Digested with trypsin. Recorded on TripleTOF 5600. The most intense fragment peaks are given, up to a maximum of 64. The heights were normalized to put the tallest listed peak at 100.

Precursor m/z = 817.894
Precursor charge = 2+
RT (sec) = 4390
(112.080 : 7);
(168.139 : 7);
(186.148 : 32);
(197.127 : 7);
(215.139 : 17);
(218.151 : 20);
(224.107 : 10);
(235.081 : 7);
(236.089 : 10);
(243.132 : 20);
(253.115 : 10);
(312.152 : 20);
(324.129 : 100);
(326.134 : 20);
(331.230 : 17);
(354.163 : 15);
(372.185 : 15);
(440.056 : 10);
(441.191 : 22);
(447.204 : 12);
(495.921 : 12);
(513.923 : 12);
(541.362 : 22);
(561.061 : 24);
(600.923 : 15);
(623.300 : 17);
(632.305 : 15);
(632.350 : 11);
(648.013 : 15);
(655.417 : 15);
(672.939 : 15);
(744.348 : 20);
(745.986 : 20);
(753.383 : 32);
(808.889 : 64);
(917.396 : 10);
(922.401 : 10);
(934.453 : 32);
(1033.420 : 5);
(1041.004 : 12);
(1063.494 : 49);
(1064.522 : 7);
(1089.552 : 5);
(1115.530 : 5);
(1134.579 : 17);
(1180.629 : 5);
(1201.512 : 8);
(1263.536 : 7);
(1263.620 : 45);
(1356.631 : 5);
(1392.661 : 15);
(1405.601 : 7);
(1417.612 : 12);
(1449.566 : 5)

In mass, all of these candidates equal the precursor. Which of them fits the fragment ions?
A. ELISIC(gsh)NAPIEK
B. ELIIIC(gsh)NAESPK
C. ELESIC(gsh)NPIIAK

Choose C, ELESIC(gsh)NPIIAK.

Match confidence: very likely
Peak identities: 215.139 a2, 218.151 y2, 243.132 b2, 331.230 y3, 354.163 b3-H2O, 441.191 b4-H2O, 541.362 y5, 623.300 y9-H2O^2, 632.305 y9^2, 655.417 y6, 753.383 y11^2, 808.889 precursor-H2O^2, 1063.494 y7, 1263.620 y9, 1392.661 y10, 1417.612 b10